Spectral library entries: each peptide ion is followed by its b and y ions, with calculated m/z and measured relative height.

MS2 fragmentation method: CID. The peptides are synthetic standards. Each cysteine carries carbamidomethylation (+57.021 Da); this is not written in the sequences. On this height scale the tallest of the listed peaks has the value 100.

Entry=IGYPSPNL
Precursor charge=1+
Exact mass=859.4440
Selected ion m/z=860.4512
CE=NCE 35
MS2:
(334.176 2) = b3+
(343.198 52) = y3+
(430.230 4) = y4+
(431.229 2) = b4+
(518.261 13) = b5+
(527.282 100) = y5+
(615.314 4) = b6+
(690.346 36) = y6+
(729.357 13) = b7+
(747.367 7) = y7+
//

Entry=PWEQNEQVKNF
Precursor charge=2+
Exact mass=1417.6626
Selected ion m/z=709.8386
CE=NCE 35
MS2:
(280.129 17) = y2+
(284.139 29) = b2+
(382.701 1) = y6++
(408.224 43) = y3+
(413.182 21) = b3+
(439.722 1) = y7++
(503.751 1) = y8++
(507.293 18) = y4+
(541.241 19) = b4+
(568.273 88) = y9++
(570.278 6) = b9++
(627.299 100) = b10++
(635.351 17) = y5+
(655.283 10) = b5+
(661.312 11) = y10++
(764.394 8) = y6+
(784.326 20) = b6+
(878.437 17) = y7+
(912.385 24) = b7+
(1006.495 19) = y8+
(1011.453 80) = b8+
(1135.538 40) = y9+
(1139.548 44) = b9+
(1321.617 6) = y10+
//

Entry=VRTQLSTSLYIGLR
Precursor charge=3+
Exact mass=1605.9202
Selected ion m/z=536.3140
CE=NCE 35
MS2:
(288.203 7) = y2+
(311.190 5) = y5++
(343.203 4) = b6++
(345.224 20) = y3+
(357.224 2) = b3+
(367.732 4) = y6++
(393.727 7) = b7++
(411.248 5) = y7++
(437.243 7) = b8++
(458.309 20) = y4+
(461.771 7) = y8++
(485.283 36) = b4+
(493.785 16) = b9++
(505.287 4) = y9++
(561.830 100) = y10++
(575.317 22) = b10++
(598.367 4) = b5+
(621.372 36) = y5+
(631.859 25) = b11++
(660.370 9) = b12++
(676.383 20) = y12++
(685.399 4) = b6+
(716.912 5) = b13++
(734.456 9) = y6+
(786.447 4) = b7+
(821.488 7) = y7+
(873.479 2) = b8+
(922.536 2) = y8+
(986.563 4) = b9+
//

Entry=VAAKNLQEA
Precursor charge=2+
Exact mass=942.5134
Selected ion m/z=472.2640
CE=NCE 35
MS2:
(171.113 23) = b2+
(219.098 16) = y2+
(242.150 5) = b3+
(242.648 2) = b5++
(347.156 9) = y3+
(351.693 3) = y6++
(363.219 13) = b7++
(370.245 6) = b4+
(387.211 5) = y7++
(422.730 4) = y8++
(427.740 100) = b8++
(484.288 4) = b5+
(574.283 6) = y5+
(597.372 20) = b6+
(702.378 10) = y6+
(725.430 71) = b7+
(773.415 56) = y7+
(844.452 8) = y8+
(854.473 2) = b8+
//

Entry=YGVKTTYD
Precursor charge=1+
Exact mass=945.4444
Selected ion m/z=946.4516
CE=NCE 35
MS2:
(320.160 2) = b3+
(448.255 10) = b4+
(499.203 2) = y4+
(549.303 25) = b5+
(627.298 20) = y5+
(650.351 26) = b6+
(726.367 7) = y6+
(783.388 3) = y7+
(813.414 100) = b7+
//